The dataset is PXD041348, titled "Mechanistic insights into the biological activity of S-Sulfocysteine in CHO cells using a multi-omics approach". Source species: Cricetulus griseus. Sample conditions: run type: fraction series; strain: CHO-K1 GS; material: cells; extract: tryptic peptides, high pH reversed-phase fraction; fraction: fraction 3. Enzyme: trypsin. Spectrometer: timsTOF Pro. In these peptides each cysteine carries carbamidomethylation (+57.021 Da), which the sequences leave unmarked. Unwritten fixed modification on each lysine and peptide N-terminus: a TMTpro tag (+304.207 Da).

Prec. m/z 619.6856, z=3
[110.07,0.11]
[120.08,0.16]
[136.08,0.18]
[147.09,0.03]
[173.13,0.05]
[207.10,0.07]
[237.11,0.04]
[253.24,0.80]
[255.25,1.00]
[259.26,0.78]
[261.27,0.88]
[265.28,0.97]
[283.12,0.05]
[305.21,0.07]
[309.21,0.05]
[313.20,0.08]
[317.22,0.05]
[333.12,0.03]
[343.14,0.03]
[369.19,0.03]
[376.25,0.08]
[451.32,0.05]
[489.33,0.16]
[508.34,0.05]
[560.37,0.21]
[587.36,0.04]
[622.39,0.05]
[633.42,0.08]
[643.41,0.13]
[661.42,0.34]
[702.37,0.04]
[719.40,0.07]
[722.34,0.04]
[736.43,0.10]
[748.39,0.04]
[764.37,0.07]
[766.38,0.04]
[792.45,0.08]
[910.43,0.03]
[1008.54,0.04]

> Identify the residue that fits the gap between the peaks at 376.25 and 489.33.
Peak-to-peak difference 113.08; matches leucine or isoleucine (L/I), residue mass 113.08.

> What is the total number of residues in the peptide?
12 residues.

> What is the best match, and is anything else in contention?
* AIATMESINNGK | 99%

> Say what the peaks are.
y1 = 451.32 | y2 = 508.34 | y3 = 622.39 | y4 = 736.43 | b1 = 376.25 | b2 = 489.33 | b3 = 560.37 | b4 = 661.42 | b5 = 792.45 | b7 = 1008.54 | y4-NH3 = 719.40 | b4-H2O = 643.41 | a4 = 633.42 | tag ion = 305.21

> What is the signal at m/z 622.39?
You are looking at y3 at m/z 622.39, which corresponds to the last 3 residues (NGK), charge 1+.

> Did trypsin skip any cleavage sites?
Missed cleavages: none.

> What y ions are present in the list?
y1, y2, y3 and y4.

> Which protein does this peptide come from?
4-trimethylaminobutyraldehyde dehydrogenase (Aldh9a1, A0A8C2N043), residues 114 to 125; number of other genes with the same peptide: 1.